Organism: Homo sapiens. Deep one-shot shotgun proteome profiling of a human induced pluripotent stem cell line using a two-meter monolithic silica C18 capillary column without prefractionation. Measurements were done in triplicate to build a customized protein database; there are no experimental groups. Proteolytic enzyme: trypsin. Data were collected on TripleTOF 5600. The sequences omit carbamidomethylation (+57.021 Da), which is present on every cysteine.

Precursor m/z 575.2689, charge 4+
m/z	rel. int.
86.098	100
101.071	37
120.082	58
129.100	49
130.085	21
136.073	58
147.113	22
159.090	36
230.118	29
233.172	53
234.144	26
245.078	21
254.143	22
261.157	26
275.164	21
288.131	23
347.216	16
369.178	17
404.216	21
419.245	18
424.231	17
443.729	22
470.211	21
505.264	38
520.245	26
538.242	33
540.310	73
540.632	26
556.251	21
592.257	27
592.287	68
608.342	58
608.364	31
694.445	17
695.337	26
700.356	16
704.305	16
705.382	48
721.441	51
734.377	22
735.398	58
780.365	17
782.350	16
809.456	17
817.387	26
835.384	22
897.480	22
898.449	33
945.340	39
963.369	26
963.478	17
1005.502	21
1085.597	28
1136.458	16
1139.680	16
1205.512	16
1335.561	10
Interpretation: FLGSDEEDKDSLQELSTEQK (prob. 90%)
Formula: C96H152N24O41; Theoretical neutral mass: 2297.0547 Da; Mass error: -3.6 ppm; Intensity explained: 30%; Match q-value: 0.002; Source protein: Nuclear pore complex protein Nup88 (NUP88, Q99567); Residues: 427-446; Protein's organism: Homo sapiens; Measured neutral mass: 2297.046 Da
Fragment assignments:
147.113	y1
404.216	y3
505.264	y4
592.287	y5
705.382	y6
261.157	b2
520.245	b5
1136.458	b10
130.085	y1-NH3
817.387	y7-NH3
1205.512	b11-H2O
86.098	L/I immonium
101.071	Q immonium
120.082	F immonium